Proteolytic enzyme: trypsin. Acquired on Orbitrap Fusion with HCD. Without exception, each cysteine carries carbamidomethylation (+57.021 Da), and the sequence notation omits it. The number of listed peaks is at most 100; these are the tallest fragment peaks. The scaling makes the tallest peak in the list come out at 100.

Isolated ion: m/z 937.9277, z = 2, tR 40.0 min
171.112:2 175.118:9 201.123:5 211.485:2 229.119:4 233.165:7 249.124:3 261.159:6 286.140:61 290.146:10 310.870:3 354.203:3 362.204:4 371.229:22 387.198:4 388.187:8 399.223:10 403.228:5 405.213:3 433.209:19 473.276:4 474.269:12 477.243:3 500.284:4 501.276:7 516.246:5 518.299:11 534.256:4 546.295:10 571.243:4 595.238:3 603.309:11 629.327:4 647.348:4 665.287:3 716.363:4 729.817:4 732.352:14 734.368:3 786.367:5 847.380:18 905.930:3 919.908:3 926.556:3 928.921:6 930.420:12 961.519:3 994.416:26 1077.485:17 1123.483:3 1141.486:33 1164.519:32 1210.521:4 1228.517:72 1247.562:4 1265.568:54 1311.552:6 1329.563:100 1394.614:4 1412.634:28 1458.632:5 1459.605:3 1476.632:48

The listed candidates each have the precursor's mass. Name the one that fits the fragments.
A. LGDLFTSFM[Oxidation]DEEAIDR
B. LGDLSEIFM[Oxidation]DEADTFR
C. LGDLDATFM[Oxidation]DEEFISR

Best fit: A
Matched b and y ion counts: 20 for A, 5 for B and 5 for C.

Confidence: firm, 99%
Marked peaks:
b2	171.11
y1	175.12
internal-DL-28	201.12
internal-DL	229.12
internal-LF-28	233.17
internal-FT	249.12
internal-LF	261.16
b3	286.14
y2	290.15
a4	371.23
b4	399.22
y3	403.23
internal-GDLF	433.21
y4	474.27
a5	518.30
b5	546.30
y9^2	571.24
y5	603.31
b6-18	629.33
b6	647.35
y11^2	665.29
b7-18	716.36
y12-18^2	729.82
y6	732.35
b7	734.37
y7	847.38
p-64^2	905.93
p-18^2	928.92
y8-64	930.42
y8	994.42
y9-64	1077.49
y9-18	1123.48
y9	1141.49
y10-64	1164.52
y10	1228.52
y11-64	1265.57
y11-18	1311.55
y11	1329.56
y12-64	1412.63
y12-18	1458.63
y12-17	1459.61
y12	1476.63